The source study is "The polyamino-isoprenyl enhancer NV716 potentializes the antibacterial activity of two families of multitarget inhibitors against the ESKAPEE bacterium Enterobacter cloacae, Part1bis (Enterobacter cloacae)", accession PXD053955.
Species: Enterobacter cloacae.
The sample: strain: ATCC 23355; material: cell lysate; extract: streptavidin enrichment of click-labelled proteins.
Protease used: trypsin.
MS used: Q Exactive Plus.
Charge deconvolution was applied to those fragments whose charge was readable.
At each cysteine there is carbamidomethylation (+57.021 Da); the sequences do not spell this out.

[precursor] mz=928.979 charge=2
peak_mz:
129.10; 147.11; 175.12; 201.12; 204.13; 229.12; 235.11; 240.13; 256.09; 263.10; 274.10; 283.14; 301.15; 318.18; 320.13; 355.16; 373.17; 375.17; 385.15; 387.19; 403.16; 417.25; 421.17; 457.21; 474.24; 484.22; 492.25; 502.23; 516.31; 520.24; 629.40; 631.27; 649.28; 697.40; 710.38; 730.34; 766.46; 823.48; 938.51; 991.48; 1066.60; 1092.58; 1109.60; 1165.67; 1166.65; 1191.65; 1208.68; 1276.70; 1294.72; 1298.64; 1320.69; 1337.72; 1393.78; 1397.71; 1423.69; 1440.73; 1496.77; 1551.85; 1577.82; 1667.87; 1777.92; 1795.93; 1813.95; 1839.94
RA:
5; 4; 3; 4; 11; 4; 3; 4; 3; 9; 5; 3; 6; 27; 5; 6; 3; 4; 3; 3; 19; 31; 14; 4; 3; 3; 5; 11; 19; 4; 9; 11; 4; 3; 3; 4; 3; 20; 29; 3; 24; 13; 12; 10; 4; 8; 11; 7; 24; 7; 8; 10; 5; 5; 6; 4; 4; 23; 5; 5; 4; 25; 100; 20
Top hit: FDGTVEVK[Carbamyl]DGHLVVNGK
Estimated confidence: 90%
Modified residues: carbamylation on K8; Elemental formula: C81H129N23O27; Backbone bonds with an ion: 15 of 16; Neutral mass: 1855.943 Da; Residues whose order the peaks leave open: F1-D2
Peak annotations:
129.10  y1-H2O
147.11  y1
201.12  internal-TV
204.13  y2
229.12  internal-VE
235.11  a2
256.09  internal-DGT-H2O
263.10  b2
274.10  internal-DGT
301.15  y3-NH3
318.18  y3
320.13  b3
373.17  internal-DGTV
387.19  internal-GTVE
403.16  b4-H2O
417.25  y4
421.17  b4
492.25  a5
502.23  b5-H2O
516.31  y5
520.24  b5
629.40  y6
631.27  b6-H2O
649.28  b6
710.38  y13-NH3++
730.34  b7-H2O
766.46  y7
823.48  y8
938.51  y9
1092.58  y10-NH3
1109.60  y10
1191.65  y11-NH3
1208.68  y11
1320.69  y12-NH3
1337.72  y12
1423.69  b13-NH3
1440.73  b13
1577.82  y15-NH3